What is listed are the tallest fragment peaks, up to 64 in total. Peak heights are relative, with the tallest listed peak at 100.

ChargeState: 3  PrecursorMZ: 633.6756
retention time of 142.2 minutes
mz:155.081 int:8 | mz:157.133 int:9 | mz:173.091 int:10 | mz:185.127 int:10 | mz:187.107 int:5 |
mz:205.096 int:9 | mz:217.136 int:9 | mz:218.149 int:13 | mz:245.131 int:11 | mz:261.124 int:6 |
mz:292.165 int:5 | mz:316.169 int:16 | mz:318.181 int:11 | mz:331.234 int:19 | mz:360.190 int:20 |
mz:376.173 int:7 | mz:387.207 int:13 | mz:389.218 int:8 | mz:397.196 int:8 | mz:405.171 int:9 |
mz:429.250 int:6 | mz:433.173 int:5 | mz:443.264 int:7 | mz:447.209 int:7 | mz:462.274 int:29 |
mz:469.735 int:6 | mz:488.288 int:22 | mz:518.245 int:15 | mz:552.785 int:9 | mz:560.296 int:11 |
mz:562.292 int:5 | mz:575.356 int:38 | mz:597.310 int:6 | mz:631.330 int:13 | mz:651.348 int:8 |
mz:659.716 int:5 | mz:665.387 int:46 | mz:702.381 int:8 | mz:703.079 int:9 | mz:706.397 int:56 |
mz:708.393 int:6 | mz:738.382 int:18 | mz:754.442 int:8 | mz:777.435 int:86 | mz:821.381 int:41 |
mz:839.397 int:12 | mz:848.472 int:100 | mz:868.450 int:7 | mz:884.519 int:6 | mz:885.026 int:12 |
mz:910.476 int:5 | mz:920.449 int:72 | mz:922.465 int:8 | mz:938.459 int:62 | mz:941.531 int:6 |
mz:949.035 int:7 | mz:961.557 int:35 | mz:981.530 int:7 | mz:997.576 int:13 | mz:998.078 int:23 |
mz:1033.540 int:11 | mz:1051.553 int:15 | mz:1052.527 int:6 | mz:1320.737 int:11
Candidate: EASYKPYVIAAMIMLAK [0.99]
Theoretical neutral mass: 1898.0046 Da
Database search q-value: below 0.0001
Order not shown by the fragments: E1-K5, P6-Y7, A16-K17
Labelled peaks:
ion	m/z
internal IA-CO	157.133
a2	173.091
internal IA	185.127
internal MI-CO	217.136
y2	218.149
internal MI	245.131
internal PY	261.124
internal YK	292.165
internal AMI	316.169
y3	331.234
internal PYV	360.190
internal MIM	376.173
internal IAAM	387.207
y7^2	389.218
internal IMLA	429.250
b4-H2O	433.173
internal AMIM	447.209
y4	462.274
b8^2	469.735
internal KPYV	488.288
b10-H2O^2	552.785
y5	575.356
b11^2	597.310
y6	706.397
y7	777.435
b7-H2O	821.381
b7	839.397
y8	848.472
b16-NH3^2	868.450
b8-H2O	920.449
b8	938.459
y9	961.557
b9-H2O	1033.540
b9	1051.553
y12	1320.737

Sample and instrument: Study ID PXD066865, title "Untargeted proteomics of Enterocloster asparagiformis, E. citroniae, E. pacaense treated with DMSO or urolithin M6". Sample conditions: material: cell lysate; treatment: vehicle (DMSO); time: 4 h. Enzymatic digestion was performed using trypsin. These spectra were measured on Orbitrap Fusion.